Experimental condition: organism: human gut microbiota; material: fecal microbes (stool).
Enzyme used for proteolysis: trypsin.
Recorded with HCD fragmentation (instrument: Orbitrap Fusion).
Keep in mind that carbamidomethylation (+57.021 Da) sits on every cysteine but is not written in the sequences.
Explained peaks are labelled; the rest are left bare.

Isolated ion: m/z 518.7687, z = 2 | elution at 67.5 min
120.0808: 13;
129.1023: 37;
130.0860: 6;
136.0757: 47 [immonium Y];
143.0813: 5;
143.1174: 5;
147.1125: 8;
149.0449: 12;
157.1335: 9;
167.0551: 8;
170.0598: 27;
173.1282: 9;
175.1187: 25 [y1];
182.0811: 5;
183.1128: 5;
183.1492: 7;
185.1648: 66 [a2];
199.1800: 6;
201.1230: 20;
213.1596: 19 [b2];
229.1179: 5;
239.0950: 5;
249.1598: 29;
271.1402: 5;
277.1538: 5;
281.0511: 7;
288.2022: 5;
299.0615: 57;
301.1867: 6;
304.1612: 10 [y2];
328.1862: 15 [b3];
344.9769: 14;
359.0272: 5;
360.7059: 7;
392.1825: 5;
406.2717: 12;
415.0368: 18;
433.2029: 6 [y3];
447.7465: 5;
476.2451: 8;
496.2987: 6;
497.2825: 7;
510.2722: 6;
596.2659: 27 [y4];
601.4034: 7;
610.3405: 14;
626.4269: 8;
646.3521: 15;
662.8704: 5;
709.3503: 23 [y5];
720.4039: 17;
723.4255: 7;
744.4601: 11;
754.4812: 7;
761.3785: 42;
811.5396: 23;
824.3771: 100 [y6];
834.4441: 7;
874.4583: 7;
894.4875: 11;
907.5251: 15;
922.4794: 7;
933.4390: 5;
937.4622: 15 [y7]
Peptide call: VLDIYEER
Reliability: almost certain, 99%
PTMs: none | Calculated mass: 1035.5237 Da | Mass error: -0.8 ppm | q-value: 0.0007 | Residues whose order the peaks leave open: none
Probable second peptide in the scan: YLDGLTAER (2+, m/z 519.27): b2 277.1538, b3 392.1825, y4 476.2451, y6 646.3521, y7 761.3785, y8 874.4583